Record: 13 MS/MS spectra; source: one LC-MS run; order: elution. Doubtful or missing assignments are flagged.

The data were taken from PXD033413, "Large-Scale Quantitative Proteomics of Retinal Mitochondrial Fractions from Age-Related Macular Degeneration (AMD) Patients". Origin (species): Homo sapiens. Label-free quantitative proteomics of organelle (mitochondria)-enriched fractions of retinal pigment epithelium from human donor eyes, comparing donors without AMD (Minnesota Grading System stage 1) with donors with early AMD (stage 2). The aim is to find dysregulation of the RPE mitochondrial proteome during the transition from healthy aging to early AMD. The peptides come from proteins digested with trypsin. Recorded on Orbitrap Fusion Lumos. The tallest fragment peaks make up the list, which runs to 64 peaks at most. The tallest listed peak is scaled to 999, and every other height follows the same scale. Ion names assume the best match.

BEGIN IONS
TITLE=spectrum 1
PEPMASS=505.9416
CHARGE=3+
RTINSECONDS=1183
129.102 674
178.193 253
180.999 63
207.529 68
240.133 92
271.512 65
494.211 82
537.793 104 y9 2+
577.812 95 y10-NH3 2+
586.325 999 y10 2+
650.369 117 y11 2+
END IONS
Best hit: SEKPSTAHHRPLR (0.90)
Molecular formula: C64H106N24O19 | Backbone bonds with an ion: 3 of 12 | Residues whose order the peaks leave open: S1-E2, S5-R13

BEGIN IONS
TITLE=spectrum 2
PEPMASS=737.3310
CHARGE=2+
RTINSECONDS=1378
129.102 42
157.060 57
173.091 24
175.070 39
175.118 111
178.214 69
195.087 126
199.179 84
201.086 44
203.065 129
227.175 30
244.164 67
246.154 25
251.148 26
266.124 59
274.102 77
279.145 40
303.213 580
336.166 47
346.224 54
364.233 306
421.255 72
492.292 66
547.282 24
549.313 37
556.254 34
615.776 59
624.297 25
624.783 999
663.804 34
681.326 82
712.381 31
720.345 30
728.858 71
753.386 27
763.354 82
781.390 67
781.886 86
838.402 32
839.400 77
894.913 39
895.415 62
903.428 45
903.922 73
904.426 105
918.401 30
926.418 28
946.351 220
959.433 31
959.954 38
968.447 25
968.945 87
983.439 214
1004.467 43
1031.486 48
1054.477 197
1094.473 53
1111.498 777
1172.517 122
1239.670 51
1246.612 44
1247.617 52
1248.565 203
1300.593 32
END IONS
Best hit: unknown

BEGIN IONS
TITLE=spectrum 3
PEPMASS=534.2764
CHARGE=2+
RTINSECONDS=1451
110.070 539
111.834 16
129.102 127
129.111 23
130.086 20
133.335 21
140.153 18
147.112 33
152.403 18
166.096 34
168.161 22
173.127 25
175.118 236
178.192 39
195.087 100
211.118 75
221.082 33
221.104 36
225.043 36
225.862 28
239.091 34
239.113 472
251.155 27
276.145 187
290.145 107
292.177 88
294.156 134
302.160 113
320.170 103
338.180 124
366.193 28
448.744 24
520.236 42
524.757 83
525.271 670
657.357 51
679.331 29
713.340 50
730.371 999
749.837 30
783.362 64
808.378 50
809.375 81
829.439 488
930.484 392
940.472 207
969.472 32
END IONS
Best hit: no reliable match

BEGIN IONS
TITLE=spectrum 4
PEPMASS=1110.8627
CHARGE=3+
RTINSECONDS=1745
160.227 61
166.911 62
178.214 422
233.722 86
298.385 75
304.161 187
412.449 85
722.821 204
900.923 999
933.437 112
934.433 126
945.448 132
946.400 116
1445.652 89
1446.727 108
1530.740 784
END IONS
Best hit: no reliable match

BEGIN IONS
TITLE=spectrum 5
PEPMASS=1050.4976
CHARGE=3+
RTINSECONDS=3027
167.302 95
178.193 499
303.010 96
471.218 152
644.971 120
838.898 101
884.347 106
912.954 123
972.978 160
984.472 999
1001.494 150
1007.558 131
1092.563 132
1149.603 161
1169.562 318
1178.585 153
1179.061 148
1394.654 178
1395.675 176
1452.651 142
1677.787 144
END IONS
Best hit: no reliable match

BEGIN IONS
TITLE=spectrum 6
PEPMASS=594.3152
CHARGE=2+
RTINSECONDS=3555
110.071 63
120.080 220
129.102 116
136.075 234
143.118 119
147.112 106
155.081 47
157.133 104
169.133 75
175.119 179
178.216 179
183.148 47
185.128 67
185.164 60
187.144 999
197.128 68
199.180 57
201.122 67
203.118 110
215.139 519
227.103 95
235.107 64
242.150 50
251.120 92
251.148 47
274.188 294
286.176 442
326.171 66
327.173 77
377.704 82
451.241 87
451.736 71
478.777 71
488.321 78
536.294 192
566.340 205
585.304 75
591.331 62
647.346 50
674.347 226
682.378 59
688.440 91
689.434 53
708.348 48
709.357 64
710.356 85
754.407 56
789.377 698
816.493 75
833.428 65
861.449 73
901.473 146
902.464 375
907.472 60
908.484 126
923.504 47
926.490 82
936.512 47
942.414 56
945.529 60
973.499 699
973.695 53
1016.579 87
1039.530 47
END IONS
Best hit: none found

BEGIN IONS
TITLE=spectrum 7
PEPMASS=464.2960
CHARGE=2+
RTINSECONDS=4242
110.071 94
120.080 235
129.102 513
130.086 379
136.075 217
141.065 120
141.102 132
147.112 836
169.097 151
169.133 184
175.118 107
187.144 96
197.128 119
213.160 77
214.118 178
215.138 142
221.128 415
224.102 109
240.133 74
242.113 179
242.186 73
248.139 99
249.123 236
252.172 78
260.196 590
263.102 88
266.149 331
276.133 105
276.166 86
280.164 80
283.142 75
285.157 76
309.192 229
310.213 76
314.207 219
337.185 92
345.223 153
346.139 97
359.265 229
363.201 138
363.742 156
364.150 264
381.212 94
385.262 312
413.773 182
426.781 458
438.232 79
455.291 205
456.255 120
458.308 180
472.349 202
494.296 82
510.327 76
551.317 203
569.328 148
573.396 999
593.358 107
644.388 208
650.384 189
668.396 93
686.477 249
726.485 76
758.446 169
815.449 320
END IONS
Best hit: unknown

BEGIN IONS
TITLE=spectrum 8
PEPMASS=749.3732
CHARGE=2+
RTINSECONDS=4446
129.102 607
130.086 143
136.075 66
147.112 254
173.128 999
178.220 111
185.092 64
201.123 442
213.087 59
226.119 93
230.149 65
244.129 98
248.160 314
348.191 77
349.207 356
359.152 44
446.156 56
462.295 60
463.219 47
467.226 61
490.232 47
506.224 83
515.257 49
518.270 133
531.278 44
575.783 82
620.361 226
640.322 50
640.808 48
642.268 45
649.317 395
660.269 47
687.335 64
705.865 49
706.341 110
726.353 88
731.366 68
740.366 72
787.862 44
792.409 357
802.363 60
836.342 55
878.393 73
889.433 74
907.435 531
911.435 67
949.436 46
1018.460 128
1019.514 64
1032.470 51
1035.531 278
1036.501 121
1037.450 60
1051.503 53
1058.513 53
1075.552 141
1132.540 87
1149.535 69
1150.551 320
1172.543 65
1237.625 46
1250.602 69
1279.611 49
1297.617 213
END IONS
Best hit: not identified

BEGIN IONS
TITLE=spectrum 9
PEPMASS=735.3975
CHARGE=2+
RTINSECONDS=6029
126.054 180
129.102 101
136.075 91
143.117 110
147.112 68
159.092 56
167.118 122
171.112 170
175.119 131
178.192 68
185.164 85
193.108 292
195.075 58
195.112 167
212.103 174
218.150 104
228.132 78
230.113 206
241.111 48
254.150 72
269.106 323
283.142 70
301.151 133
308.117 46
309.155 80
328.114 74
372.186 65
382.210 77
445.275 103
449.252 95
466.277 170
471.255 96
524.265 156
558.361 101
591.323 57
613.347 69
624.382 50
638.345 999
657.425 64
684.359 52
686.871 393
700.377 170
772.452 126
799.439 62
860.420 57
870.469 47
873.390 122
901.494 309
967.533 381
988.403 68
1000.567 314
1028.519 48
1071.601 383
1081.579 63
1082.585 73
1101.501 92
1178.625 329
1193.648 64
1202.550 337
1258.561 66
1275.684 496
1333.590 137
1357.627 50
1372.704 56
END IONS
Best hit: unknown
Seems to contain ions of: VATQAVEDVLNIAK [z=2] - y1 147.112, b2 171.112, y2 218.150, y4 445.275, b5 471.255, y5 558.361, y6 657.425, y7 772.452, y8 901.494, y9 1000.567, y10 1071.601

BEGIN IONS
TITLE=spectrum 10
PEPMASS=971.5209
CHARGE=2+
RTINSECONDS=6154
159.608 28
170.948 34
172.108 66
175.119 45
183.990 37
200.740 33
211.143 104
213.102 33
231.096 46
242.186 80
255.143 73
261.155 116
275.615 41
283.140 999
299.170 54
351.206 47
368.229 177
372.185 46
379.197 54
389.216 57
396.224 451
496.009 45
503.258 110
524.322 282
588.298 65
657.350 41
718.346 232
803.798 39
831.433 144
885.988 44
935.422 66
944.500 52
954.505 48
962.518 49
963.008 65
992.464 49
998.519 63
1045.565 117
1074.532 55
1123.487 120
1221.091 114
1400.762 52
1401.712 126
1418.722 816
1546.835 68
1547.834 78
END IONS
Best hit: unassigned

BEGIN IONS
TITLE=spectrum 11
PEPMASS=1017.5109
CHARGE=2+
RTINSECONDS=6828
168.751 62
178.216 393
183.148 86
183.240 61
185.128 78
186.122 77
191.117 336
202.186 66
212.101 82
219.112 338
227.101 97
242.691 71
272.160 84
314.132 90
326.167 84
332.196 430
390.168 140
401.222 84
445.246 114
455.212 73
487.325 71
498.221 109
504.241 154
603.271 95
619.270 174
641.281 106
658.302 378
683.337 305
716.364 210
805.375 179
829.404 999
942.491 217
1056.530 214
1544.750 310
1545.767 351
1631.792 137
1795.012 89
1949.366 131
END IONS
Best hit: no reliable match

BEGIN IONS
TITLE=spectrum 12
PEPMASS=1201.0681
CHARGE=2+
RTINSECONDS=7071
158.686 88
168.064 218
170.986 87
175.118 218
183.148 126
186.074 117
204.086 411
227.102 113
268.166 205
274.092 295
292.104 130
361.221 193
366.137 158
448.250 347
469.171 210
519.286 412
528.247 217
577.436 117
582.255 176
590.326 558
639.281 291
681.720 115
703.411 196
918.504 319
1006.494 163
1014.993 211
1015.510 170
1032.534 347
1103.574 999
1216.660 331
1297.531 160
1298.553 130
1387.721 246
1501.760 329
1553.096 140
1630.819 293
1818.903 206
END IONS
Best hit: unknown

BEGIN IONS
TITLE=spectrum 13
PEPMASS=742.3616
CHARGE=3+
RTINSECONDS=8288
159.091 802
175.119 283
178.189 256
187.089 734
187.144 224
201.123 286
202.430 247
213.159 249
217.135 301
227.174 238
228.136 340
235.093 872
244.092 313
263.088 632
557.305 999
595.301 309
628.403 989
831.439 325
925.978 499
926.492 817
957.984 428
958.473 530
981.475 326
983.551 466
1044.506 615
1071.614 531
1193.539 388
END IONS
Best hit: no peptide assigned